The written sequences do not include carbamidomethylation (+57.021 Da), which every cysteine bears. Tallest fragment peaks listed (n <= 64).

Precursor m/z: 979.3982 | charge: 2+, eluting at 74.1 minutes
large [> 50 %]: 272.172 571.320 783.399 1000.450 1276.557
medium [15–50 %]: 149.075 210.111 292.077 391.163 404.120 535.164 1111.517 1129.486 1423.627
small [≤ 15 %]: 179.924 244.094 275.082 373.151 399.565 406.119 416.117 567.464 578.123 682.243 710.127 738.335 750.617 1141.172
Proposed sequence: MCNEFFEGCPDK[Acetyl]EPR
How sure: 0.99
Mods: acetylation on K12
Elemental formula: C82H120N22O28S3
Calculated mass: 1956.7805 Da
Precursor mass error: +0.7 ppm
From protein: Protein S100-A4 (S100a4, P07091)
Residues: 85-99
Organism: Mus musculus
Observed mass: 1956.782 Da
Cleavage: one end was not made by the enzyme
Ion assignments: 272.172 y2, 571.320 y4, 783.399 y6, 1000.450 y8, 1129.486 y9, 1276.557 y10, 1423.627 y11, 292.077 b2, 406.119 b3, 535.164 b4, 244.094 int. NE, 275.082 int. CN, 373.151 int. NEF-H2O, 391.163 int. NEF, 404.120 int. CNE

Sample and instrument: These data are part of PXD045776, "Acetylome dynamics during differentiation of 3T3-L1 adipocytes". Sample organism: Mus musculus. Experimental condition: strain: 3T3-L1; material: differentiating adipocyte cells; extract: acetyl-lysine peptide immunoaffinity enrichment. The sample was digested using trypsin. Acquired on Q Exactive HF.